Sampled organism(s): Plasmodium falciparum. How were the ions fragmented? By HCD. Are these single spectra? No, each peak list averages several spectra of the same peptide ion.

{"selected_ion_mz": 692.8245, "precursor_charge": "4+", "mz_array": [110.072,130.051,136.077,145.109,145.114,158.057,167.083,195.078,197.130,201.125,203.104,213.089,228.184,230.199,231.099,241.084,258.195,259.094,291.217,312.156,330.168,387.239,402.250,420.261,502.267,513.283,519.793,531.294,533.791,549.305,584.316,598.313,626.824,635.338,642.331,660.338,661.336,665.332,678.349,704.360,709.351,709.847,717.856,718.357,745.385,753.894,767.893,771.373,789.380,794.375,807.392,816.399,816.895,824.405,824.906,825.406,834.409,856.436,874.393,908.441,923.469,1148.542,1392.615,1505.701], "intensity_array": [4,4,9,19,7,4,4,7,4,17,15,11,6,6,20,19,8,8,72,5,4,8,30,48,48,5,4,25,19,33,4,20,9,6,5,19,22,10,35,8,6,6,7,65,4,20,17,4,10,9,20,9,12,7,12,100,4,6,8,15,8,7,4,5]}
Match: [iTRAQ4plex]-LEDYEK[iTRAQ4plex]EGS[Phospho]NVDITEEEEK[iTRAQ4plex]
Certainty: high
PTMs: an iTRAQ 4-plex tag on the N-terminus, an iTRAQ 4-plex tag on K6, phosphorylation on S9 and an iTRAQ 4-plex tag on K19
Chemical formula: C106[13C]9H183N25[15N]3O48P
Theoretical neutral mass: 2767.2690 Da
Intensity explained: 77%
Bond coverage: 15 of 18
Residues whose order the peaks leave open: S9-D12
Explained peaks: 291.22 is y1, 420.26 is y2, 549.31 is y3, 678.35 is y4, 807.39 is y5, 908.44 is y6, 258.20 is b1, 387.24 is b2, 502.27 is b3, 665.33 is b4, 794.38 is b5, 533.79 is b6²⁺, 598.31 is b7²⁺, 626.82 is b8²⁺, 874.39 is b12²⁺, 402.25 is y2-H2O, 531.29 is y3-H2O, 660.34 is y4-H2O, 789.38 is y5-H2O, 709.85 is y11-H3PO4²⁺, 718.36 is b10-H3PO4²⁺, 767.89 is b11-H3PO4²⁺, 825.41 is b12-H3PO4²⁺, 230.20 is a1, 203.10 is internal TE-CO, 213.09 is internal TE-H2O, 231.10 is internal TE, 241.08 is internal EE-H2O, 259.09 is internal EE, 312.16 is internal DIT-H2O, 330.17 is internal DIT, 136.08 is imm Y, 145.11 is whole tag